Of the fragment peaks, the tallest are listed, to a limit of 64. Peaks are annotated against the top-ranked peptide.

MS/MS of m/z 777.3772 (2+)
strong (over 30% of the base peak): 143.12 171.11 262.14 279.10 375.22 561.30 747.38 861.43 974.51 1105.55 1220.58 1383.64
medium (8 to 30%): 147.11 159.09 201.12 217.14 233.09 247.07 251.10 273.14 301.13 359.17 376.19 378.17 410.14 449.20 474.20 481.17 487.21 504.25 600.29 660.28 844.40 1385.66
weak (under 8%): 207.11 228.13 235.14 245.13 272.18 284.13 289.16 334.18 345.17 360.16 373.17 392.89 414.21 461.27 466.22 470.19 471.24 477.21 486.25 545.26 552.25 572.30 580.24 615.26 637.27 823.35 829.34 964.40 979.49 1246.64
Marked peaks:
y1 147.11
y2 262.14
y3 375.22
y4 561.30
y5 747.38
y6 861.43
y7 974.51
y8 1105.55
y9 1220.58
y10 1383.64
b2 171.11
b3 334.18
b4 449.20
b5 580.24
y6-NH3 844.40
a2 143.12
a5 552.25
int. MI-CO 217.14
int. IN 228.13
int. MI 245.13
int. DM 247.07
int. YD-CO 251.10
int. NW-CO 273.14
int. YD 279.10
int. NW 301.13
int. WW-CO 345.17
int. MIN 359.17
int. DMI 360.16
int. WW 373.17
int. VYD 378.17
int. YDM 410.14
int. INW 414.21
int. DMIN 474.20
int. WWL 486.25
int. NWW 487.21
int. MINW 545.26
int. INWW 600.29
immonium W 159.09
Peptide: AVYDMINWWLDK (99%)
Modifications: none
Elemental formula: C74H104N16O19S
Monoisotopic mass: 1552.7384 Da
Precursor mass error: +0.9 ppm
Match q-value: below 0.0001
Protein: Alpha-amylase (B9G79_07785, A0A1Z3N7P8)

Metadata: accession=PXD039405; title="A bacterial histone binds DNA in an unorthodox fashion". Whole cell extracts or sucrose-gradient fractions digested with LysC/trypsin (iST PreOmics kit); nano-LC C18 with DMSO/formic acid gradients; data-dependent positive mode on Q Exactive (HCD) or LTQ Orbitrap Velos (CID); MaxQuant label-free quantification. Conditions of this sample: organism: Bdellovibrio bacteriovorus; material: cells; extract: whole cell extract; method: Q Exactive, HCD, 120 min gradient. enzyme=trypsin. The technique used to fragment the peptides was HCD.